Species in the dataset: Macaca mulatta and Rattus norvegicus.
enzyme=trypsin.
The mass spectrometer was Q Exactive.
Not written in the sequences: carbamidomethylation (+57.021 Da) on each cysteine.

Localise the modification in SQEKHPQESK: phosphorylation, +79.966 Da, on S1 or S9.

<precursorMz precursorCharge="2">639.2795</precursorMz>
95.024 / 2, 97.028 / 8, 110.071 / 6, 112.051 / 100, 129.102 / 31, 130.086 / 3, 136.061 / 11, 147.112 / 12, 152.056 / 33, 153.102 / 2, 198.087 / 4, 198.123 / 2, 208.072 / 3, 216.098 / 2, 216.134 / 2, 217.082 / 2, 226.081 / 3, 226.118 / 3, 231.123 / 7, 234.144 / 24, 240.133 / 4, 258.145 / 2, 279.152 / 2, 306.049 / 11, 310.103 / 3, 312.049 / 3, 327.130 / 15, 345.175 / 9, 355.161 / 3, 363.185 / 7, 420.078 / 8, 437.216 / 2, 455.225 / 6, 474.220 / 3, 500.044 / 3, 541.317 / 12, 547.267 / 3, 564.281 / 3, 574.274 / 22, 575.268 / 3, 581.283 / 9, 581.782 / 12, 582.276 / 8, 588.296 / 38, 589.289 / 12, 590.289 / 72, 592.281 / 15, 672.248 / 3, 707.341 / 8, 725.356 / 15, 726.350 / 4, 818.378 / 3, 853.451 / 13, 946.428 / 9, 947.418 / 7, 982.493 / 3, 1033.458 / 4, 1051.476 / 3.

Modified at S1: S(+79.97)QEKHPQESK. Checked against y2 at 234.144, y5 at 588.296 and y6 at 725.356: S1 fits, no fit for S9.

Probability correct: 99%
Peaks accounted for: 110.071 = imm H | 129.102 = y1-18 | 130.086 = y1-17 | 147.112 = y1 | 198.087 = b2-98 | 198.123 = internal PQ-28 | 216.134 = y2-18 | 217.082 = internal ES | 226.118 = internal PQ | 234.144 = y2 | 240.133 = internal EK-18 | 258.145 = internal EK | 327.130 = b3-98 | 345.175 = y3-18 | 355.161 = internal PQE | 363.185 = y3 | 455.225 = b4-98 | 474.220 = y4-17 | 547.267 = y9-17(2+) | 588.296 = y5 | 590.289 = precursor-98(2+) | 592.281 = b5-98 | 672.248 = b5-18 | 707.341 = y6-18 | 725.356 = y6 | 853.451 = y7 | 946.428 = b8-98 | 982.493 = y8 | 1033.458 = b9-98